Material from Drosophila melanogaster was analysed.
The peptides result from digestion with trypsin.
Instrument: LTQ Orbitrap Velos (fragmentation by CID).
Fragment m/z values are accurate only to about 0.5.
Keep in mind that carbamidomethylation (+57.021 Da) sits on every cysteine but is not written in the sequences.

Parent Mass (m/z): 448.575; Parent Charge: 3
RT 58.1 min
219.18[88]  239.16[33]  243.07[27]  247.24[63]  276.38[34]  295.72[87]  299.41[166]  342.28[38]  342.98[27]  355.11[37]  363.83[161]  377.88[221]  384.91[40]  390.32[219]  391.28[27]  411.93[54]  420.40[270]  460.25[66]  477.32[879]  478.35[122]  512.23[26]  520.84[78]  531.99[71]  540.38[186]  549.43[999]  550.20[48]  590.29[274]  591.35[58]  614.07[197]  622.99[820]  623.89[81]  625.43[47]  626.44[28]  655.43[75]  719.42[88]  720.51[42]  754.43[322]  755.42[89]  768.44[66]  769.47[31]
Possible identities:
- VFGHALEISNTR (99%)
Mods: none; From protein: Interference hedgehog (ihog, Q9VM64); Position in protein: 310-321; Precursor neutral mass: 1342.703 Da
Peak assignments: a2 219.18; y4²⁺ 239.16; b2 247.24; y5²⁺ 295.72; b7²⁺ 377.88; y3 390.32; y3 isotope 391.28; y4-NH3 460.25; y4 477.32; y4 isotope 478.35; b5 512.23; y9²⁺ 520.84; y10-H2O²⁺ 540.38; y10²⁺ 549.43; y5 590.29; y5 isotope 591.35; y11-H2O²⁺ 614.07; y11²⁺ 622.99; b6 625.43; y6 719.42; y6 isotope 720.51; b7 754.43; b7 isotope 755.42